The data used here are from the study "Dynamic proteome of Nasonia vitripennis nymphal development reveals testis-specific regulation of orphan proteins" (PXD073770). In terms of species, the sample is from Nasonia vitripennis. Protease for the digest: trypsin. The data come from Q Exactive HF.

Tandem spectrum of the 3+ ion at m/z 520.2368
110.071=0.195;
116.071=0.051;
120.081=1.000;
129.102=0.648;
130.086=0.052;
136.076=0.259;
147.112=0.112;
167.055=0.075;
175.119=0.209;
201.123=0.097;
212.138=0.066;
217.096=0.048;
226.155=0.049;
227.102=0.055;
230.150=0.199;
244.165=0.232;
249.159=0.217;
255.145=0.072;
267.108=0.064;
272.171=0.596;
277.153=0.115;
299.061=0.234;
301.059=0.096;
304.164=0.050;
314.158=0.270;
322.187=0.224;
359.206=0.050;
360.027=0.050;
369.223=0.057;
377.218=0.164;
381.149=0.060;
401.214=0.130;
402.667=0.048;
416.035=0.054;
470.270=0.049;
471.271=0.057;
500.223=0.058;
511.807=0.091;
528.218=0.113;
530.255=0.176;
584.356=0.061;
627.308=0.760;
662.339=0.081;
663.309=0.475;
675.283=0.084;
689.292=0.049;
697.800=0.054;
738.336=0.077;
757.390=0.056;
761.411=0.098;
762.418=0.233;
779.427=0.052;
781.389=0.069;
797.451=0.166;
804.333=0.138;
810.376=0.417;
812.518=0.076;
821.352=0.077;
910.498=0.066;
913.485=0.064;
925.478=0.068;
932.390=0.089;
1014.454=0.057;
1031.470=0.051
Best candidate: FNEHFEQPEEPR (prob. 99%)
Modifications: none
Formula: C69H95N19O23
Monoisotopic mass: 1557.6848 Da
Mass error: +2.4 ppm
Bonds covered: 8 of 11
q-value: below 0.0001
Protein: PPM-type phosphatase domain-containing protein (A0A7M7G8C3)
Position in protein: 743-754
Species: Nasonia vitripennis
Residues whose order the peaks leave open: F1-H4
Peak labels: {"110.071": "H immonium", "120.081": "F immonium", "175.119": "y1", "227.102": "internal-PE", "255.145": "y2-NH3", "267.108": "internal-EH", "272.171": "y2", "314.158": "y5++", "381.149": "internal-NEH", "401.214": "y3", "402.667": "b6++", "500.223": "a4", "528.218": "b4", "530.255": "y4", "627.308": "y5", "675.283": "b5", "697.800": "y11-NH3++", "738.336": "y6-NH3", "804.333": "b6", "932.390": "b7", "1014.454": "y8-NH3", "1031.470": "y8"}